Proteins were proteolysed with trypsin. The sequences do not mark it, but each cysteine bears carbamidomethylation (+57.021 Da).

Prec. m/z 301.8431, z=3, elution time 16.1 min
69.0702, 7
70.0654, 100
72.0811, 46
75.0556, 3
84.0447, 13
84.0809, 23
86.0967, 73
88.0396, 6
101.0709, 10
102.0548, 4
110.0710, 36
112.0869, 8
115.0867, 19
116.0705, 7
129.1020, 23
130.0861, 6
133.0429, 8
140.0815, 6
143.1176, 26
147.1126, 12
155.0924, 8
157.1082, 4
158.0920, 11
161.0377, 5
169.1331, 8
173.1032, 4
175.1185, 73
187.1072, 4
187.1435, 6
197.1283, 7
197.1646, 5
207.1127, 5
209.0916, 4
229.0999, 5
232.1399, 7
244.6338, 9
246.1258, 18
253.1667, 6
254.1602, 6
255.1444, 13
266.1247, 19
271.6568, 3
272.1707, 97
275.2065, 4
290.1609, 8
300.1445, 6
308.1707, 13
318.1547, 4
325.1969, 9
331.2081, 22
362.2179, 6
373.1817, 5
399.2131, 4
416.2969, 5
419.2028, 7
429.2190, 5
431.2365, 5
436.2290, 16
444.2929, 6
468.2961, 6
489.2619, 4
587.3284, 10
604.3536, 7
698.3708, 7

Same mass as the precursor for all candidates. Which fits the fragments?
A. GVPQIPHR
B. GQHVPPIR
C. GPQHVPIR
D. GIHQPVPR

Chosen: D (GIHQPVPR).

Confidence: 99%
Annotated peaks:
m/z 70.0654: imm. P
m/z 272.1707: y2
m/z 86.0967: imm. L/I
m/z 175.1185: y1
m/z 72.0811: imm. V
m/z 110.0710: imm. H
m/z 143.1176: a2
m/z 266.1247: internal HQ
m/z 436.2290: b4
m/z 308.1707: b3
m/z 255.1444: y2-NH3
m/z 84.0447: imm. Q-NH3
m/z 158.0920: y1-NH3
m/z 101.0709: imm. Q
m/z 290.1609: b3-H2O
m/z 169.1331: internal PV-CO
m/z 112.0869: imm. R-NH3
m/z 419.2028: b4-NH3
m/z 197.1283: internal PV
m/z 254.1602: y2-H2O
m/z 468.2961: y4
m/z 157.1082: y1-H2O